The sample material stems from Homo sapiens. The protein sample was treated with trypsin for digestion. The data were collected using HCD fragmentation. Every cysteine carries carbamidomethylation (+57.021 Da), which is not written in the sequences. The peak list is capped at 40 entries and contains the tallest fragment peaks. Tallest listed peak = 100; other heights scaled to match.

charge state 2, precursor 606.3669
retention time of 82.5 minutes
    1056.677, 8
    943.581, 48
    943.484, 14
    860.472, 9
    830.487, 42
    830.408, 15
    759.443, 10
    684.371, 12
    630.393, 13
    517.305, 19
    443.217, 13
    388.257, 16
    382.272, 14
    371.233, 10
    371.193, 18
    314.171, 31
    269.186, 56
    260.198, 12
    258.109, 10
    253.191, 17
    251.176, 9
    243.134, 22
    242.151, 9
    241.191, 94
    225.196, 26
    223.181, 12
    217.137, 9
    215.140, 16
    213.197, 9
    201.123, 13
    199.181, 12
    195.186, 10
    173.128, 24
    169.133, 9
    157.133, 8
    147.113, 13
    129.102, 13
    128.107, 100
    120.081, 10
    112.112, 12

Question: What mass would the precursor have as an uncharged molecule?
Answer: 1210.719 Da, which is the difference m/z − 1.00728 multiplied by 2.

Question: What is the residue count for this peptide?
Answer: It contains 10 residues.

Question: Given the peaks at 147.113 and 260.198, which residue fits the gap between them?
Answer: Gap of 113.085 observed, consistent with residue mass 113.084 for leucine or isoleucine (L/I).

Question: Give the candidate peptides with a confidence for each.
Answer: [+42.0106]-ILLAELEQLK 99%

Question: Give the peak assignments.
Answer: 128.107 is a1, 129.102 is y1-H2O, 147.113 is y1, 215.140 is internal EL-CO, 241.191 is a2, 242.151 is internal QL, 243.134 is internal EL, 251.176 is b2-H2O, 258.109 is internal EQ, 260.198 is y2, 269.186 is b2, 314.171 is internal LAE, 371.193 is internal LEQ, 371.233 is y3-NH3, 382.272 is b3, 388.257 is y3, 443.217 is internal AELE, 517.305 is y4, 630.393 is y5

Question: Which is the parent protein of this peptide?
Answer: Vimentin (VIM, P08670), residues 130 to 139.

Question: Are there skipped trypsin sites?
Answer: No missed cleavages.

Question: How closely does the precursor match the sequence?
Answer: From the calculated m/z, 606.3659, an error of +1.6 ppm follows.